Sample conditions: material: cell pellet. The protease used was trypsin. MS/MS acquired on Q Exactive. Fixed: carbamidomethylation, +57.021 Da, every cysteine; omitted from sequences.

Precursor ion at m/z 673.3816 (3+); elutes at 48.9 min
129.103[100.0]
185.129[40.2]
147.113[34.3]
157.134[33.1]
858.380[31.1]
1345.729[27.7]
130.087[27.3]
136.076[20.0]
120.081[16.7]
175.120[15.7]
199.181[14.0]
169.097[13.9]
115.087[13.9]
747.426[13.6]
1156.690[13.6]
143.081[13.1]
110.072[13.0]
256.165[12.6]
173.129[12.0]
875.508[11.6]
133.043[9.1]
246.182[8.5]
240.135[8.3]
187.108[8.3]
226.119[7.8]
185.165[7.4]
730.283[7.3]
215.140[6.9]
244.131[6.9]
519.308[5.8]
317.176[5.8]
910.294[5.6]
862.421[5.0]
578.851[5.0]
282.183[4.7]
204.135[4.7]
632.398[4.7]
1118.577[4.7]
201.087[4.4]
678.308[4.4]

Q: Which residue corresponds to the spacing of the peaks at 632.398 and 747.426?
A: The gap equals 115.028 and corresponds to aspartate (D), which has a residue mass of 115.027.

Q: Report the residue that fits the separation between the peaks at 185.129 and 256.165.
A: The gap comes to 71.036. The residue that fits is alanine (A), residue mass 71.037.

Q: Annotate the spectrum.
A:
y1: 147.113
y2: 246.182
y5: 519.308
y6: 632.398
y7: 747.426
y8: 875.508
y11: 1156.690
y11^2: 578.851
b2: 185.129
b3: 256.165
b8: 862.421
y1-H2O: 129.103
y1-NH3: 130.087
a2: 157.134
int PAL: 282.183
imm. Y: 136.076

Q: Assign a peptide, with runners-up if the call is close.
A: IAAAEKDYPALKDLTATVK
Reliability: very high